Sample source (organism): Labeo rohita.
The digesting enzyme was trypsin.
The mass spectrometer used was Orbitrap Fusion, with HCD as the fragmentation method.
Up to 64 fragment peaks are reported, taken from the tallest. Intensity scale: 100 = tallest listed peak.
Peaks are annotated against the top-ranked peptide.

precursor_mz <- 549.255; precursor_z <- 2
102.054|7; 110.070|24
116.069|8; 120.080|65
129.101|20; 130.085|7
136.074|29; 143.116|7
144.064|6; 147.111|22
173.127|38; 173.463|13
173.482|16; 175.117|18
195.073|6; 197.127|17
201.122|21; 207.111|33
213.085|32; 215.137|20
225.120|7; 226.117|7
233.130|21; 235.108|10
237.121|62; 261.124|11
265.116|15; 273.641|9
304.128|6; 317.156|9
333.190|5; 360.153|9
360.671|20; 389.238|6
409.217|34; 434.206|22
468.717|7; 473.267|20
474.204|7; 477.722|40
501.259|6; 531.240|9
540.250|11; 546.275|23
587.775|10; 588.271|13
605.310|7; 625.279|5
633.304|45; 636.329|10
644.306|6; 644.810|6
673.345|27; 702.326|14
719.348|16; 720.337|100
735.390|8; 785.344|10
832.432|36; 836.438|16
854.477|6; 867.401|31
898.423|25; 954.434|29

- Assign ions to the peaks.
  * 175.117 = y1 +R
* 409.217 = y3 +SF
* 546.275 = y4 +H
* 273.641 = y4^2
* 633.304 = y5 +S
* 317.156 = y5^2
* 720.337 = y6 +S
* 360.671 = y6^2
* 867.401 = y7 +F
* 434.206 = y7^2
* 954.434 = y8 +S
* 477.722 = y8^2
* 144.064 = b1 +(ac)-T
* 702.326 = y6-H2O
* 468.717 = y8-H2O^2
* 213.085 = b2-H2O
* 360.153 = b3-H2O
* 116.069 = a1
* 540.250 = p-H2O^2
* 207.111 = int SF-CO
* 235.108 = int SF
* 110.070 = H immonium
* 120.080 = F immonium

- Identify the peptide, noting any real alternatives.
  * (ac)-TSFSSHSFR: 0.99

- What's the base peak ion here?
  For m/z 720.337, the assignment is y6: the last 6 residues (SSHSFR), charge 1+.

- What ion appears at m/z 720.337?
  Ion: y6. m/z: 720.337. Corresponds to the last 6 residues (SSHSFR), charge 1+.

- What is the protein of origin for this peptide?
  Type I cytoskeletal 50 kDa-like protein (ROHU_022149, A0A498MVR9), residues 37 to 45; it is shared, with other genes numbering 1.

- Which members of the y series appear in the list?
  y1, y3, y4, y5, y6, y7 and y8.